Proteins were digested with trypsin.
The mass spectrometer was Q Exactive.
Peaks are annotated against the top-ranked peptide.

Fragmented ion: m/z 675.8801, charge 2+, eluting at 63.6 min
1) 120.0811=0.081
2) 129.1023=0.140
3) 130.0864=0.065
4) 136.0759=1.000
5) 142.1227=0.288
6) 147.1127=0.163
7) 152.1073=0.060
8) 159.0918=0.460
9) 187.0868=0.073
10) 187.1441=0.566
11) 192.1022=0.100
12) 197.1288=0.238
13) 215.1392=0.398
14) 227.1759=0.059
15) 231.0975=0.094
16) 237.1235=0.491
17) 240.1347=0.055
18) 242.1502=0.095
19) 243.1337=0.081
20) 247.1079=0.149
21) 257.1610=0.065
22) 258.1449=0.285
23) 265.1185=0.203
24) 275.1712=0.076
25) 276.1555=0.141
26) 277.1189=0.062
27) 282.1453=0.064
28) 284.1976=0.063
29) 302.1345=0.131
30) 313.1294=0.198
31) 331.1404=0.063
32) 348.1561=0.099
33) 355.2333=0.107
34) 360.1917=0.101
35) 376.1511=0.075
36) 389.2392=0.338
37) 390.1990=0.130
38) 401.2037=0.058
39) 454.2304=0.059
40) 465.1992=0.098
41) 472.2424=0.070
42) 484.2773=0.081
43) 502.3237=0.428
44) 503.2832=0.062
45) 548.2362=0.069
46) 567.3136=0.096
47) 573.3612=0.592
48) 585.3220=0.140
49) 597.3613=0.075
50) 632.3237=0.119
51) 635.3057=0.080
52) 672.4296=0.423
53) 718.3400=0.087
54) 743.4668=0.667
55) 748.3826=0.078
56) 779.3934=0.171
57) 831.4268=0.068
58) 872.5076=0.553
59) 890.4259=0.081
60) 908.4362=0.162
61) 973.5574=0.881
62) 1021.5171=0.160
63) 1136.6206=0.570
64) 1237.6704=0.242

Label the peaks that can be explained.
129.1023 (y1-H2O) | 130.0864 (y1-NH3) | 136.0759 (Y immonium) | 147.1127 (y1) | 187.1441 (a2) | 197.1288 (b2-H2O) | 215.1392 (b2) | 227.1759 (internal LL) | 231.0975 (internal TE) | 237.1235 (internal TY-CO) | 242.1502 (internal AVA) | 243.1337 (internal LE) | 247.1079 (internal TY-H2O) | 258.1449 (y2-H2O) | 265.1185 (internal TY) | 276.1555 (y2) | 284.1976 (internal VAL) | 302.1345 (internal TEA) | 355.2333 (internal AVAL) | 360.1917 (b3-H2O) | 389.2392 (y3) | 401.2037 (internal TEAV) | 465.1992 (internal YTEA) | 502.3237 (y4) | 573.3612 (y5) | 672.4296 (y6) | 743.4668 (y7) | 831.4268 (b8-H2O) | 872.5076 (y8) | 973.5574 (y9) | 1136.6206 (y10) | 1237.6704 (y11)

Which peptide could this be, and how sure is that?
ITYTEAVALLEK
P(correct): 99%
Looks chimeric with: GSWLEFEIDQK, charge 2, m/z 676.33; its peaks: 275.1712 (y2) | 331.1404 (b3) | 390.1990 (y3) | 503.2832 (y4) | 632.3237 (y5) | 779.3934 (y6) | 908.4362 (y7) | 1021.5171 (y8)